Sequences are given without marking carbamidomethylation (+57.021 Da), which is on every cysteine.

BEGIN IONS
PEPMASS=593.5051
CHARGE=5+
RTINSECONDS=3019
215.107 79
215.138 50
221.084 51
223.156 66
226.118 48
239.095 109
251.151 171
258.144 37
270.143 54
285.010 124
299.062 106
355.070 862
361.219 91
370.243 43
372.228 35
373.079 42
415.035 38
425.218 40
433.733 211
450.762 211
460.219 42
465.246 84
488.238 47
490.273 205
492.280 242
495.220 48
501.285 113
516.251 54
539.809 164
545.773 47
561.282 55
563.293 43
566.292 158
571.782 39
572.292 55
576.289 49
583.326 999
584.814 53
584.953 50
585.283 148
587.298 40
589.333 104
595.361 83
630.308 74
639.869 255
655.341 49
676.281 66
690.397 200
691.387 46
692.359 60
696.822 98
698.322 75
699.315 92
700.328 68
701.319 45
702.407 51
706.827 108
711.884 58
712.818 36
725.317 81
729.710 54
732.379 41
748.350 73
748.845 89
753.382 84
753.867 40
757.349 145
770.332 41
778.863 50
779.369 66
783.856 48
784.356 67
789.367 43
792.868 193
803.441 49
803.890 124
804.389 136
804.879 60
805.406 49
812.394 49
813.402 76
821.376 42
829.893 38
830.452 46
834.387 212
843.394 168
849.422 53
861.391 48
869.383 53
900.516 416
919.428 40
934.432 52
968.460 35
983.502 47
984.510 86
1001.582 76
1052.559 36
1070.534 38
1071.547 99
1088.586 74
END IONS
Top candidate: KLDGSEFSNRYDTATISVLPHRDSVR (highly likely)
Modifications: none | Calculated monoisotopic mass: 2962.4897 Da | Share of listed intensity explained: 36% | Species: Ectocarpus siliculosus | Observed mass: 2962.489 Da
Assigned peaks:
  361.219 y3
  425.218 y7-NH3 2+
  433.733 y7 2+
  490.273 y8 2+
  539.809 y9 2+
  583.326 y10 2+
  630.308 b6
  639.869 y11 2+
  690.397 y12 2+
  698.322 b12-NH3 2+
  706.827 b12 2+
  729.710 y19 3+
  732.379 b20 3+
  748.350 b13-H2O 2+
  748.845 b13-NH3 2+
  757.349 b13 2+
  783.856 b14-H2O 2+
  784.356 b14-NH3 2+
  792.868 b14 2+
  834.387 b15-H2O 2+
  843.394 b15 2+
  849.422 y7-NH3
  934.432 b17-H2O 2+

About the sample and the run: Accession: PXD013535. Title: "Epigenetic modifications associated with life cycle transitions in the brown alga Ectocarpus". Taxon: Ectocarpus siliculosus. Sample details: strain: Ec32; material: histones from isolated nuclei; extract: acid-extracted histones, SDS-PAGE gel band, protease digest. The protease here was trypsin. These are HCD spectra acquired on Q Exactive HF-X.